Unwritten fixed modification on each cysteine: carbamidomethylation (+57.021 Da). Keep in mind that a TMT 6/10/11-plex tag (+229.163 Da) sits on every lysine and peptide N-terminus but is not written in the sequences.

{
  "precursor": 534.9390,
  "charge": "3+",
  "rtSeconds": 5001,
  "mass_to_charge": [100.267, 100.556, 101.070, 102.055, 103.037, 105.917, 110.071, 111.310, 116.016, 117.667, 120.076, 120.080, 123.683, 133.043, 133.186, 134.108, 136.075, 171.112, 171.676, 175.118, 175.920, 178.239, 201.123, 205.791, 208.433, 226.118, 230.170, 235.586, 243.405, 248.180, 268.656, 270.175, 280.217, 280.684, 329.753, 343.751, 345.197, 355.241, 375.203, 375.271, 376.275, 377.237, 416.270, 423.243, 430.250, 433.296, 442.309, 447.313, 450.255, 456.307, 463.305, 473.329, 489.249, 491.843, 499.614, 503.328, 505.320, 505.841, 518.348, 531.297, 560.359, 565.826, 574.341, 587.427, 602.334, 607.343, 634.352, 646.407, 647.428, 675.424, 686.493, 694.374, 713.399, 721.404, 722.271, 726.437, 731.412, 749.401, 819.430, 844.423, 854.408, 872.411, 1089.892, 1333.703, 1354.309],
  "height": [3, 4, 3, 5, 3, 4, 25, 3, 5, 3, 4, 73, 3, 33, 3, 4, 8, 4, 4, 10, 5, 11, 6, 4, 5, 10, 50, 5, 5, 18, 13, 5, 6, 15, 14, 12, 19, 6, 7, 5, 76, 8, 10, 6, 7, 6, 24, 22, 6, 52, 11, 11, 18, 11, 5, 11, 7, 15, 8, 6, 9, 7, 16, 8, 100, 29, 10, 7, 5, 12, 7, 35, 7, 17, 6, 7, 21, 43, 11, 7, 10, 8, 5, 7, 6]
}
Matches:
1) N(+0.98)GSLFCSACK (confidence 99%)
Modified residues: deamidation on N1 | Molecular formula: C62[13C]8H113N15[15N]2O21S2 | Calculated mass: 1601.7947 Da | Error: +0.3 ppm | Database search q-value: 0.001 | Order taken from the database: G2-S3
Ions assigned:
y1: 376.28
y2^2: 268.66
y3: 607.34
y4: 694.37
y5: 854.41
b1: 345.20
b3: 489.25
b4: 602.33
b5: 749.40
a4: 574.34
a5: 721.40
imm F: 120.08
imm C(cam): 133.04
cleaved tag: 230.17

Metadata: Organism: Felis catus. Conditions of this sample: material: kidney cortex. The proteins underwent trypsin digestion. The instrument in this experiment was Orbitrap Fusion Lumos.